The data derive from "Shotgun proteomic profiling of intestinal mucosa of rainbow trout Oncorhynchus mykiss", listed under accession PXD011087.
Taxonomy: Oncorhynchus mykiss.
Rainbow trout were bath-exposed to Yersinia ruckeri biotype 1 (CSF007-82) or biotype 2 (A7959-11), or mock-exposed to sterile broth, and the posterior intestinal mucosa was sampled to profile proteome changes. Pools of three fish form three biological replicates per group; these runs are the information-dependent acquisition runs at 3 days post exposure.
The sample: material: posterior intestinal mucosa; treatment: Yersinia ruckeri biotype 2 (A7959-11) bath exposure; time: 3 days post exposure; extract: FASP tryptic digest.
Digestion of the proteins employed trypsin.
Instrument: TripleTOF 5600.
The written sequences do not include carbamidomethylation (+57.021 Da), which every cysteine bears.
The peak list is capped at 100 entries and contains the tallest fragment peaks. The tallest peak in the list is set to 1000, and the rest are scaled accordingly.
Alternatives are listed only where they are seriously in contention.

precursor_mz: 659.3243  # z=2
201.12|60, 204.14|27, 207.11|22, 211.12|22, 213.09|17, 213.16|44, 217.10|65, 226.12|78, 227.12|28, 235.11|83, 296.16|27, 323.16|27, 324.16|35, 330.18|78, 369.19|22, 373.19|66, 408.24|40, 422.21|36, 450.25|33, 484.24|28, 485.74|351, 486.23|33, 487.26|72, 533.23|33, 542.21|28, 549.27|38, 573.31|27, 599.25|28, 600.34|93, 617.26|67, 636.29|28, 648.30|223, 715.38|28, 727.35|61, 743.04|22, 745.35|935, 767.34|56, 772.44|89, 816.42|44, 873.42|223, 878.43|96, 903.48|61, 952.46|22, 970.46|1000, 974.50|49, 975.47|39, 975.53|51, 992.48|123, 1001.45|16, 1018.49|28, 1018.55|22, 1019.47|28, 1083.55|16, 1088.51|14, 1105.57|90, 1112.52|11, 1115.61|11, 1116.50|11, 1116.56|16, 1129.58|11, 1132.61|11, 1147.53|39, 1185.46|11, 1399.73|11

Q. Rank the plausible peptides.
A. FSLPGAPPESMGK, 0.90

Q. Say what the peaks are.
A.
201.12	internal-SL
204.14	y2
207.11	a2
217.10	b2-H2O
226.12	internal-PGA
235.11	b2
330.18	b3-H2O
373.19	y7 2+
422.21	y4
485.74	y10 2+
549.27	internal-PGAPPE
573.31	b6
648.30	y6
727.35	y7-H2O
745.35	y7
873.42	y9
878.43	b9-H2O
952.46	y10-H2O
970.46	y10
1083.55	y11

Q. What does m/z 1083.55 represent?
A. At m/z 1083.55 the ion is y11, which denotes the last 11 residues (LPGAPPESMGK), charge 1+.